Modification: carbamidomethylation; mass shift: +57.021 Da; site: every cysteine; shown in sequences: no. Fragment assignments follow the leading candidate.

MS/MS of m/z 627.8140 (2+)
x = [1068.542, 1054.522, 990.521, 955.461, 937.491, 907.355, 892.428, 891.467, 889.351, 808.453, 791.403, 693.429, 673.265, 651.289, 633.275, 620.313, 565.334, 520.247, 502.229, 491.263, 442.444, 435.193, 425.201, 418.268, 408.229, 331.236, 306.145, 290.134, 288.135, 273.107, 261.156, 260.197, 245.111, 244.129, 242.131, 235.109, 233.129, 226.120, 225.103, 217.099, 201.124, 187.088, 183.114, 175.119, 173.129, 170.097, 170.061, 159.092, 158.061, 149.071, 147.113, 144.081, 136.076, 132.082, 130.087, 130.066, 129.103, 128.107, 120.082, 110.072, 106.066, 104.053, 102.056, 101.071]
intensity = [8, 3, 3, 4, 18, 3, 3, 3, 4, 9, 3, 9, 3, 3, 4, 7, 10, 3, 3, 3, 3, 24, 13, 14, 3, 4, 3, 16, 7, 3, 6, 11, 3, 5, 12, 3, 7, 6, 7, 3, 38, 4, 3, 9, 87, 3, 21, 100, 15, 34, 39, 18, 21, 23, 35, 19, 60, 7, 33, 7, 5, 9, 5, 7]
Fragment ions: 102.056 (immonium E) | 104.053 (immonium M) | 120.082 (immonium F) | 129.103 (y1-H2O) | 130.087 (y1-NH3) | 147.113 (y1) | 159.092 (immonium W) | 260.197 (y2) | 288.135 (internal FSA-H2O) | 290.134 (a2) | 306.145 (internal FSA) | 331.236 (y3) | 418.268 (y4) | 565.334 (y5) | 673.265 (b5-NH3) | 693.429 (y6) | 808.453 (y7) | 907.355 (b7-NH3) | 937.491 (y8) | 1068.542 (y9)
ID: WMEDKFSALK
Confidence in the match: firm, 99%
Alternative assignments: none
Mods: none
Molecular formula: C58H87N13O16S
Calculated mass: 1253.6114 Da
Error: +1.6 ppm
Source protein: dTDP-4-amino-4,6-dideoxygalactose transaminase (rffA, A0AAE6ITN6)
Protein positions: 39-48
Neutral mass: 1253.613 Da
Residues whose order the peaks leave open: none

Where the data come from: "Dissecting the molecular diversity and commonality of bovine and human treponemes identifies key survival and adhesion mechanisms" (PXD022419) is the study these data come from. Conditions of this sample: material: cell pellet. The proteins had been digested by trypsin. The instrument in this experiment was Q Exactive.